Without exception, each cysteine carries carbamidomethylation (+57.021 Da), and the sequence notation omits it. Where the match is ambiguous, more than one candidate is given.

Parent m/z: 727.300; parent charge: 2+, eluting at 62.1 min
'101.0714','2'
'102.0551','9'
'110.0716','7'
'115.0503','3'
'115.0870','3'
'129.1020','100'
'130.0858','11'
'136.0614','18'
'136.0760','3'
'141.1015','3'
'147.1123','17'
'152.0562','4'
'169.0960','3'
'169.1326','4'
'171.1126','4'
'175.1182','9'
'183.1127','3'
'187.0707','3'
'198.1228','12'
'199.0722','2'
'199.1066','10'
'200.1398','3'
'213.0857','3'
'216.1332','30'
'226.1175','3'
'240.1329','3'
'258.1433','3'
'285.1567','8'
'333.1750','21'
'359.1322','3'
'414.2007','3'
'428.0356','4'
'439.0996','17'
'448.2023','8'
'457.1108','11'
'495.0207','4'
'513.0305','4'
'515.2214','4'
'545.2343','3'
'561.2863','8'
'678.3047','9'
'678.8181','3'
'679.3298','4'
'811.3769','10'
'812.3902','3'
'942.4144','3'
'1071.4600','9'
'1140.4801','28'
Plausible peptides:
1) SKS[Phospho]EMSYIDGEK - 98%
Molecular formula: C57H93N14O26PS
Calculated mass: 1452.5844 Da
Intensity explained: 70%
Bond coverage: 8 of 11
Observed mass: 1452.585 Da
Order not fixed by the main ion series: S1-K2, S6-Y7, G10-E11
Identified fragments: 102.0551 (imm(E)), 129.1020 (y1-H2O), 130.0858 (y1-NH3), 136.0760 (imm(Y)), 147.1123 (y1), 187.0707 (GE internal), 198.1228 (b2-H2O), 199.1066 (b2-NH3), 216.1332 (b2), 258.1433 (y2-H2O), 285.1567 (b3-H3PO4), 333.1750 (y3), 414.2007 (b4-H3PO4), 448.2023 (y4), 545.2343 (b5-H3PO4), 561.2863 (y5), 678.3047 (prec-H3PO4++), 811.3769 (y7), 942.4144 (y8), 1071.4600 (y9), 1140.4801 (y10-H3PO4)

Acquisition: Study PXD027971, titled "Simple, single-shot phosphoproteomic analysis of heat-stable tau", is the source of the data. Organisms in this study: Macaca mulatta and Rattus norvegicus. Conditions of this sample: material: dorsolateral prefrontal cortex; time: 28.6 years of age; age group: aged; extract: heat-stable fraction, TiO2 phosphopeptide enrichment. Digestion: trypsin. For these measurements the instrument was Q Exactive.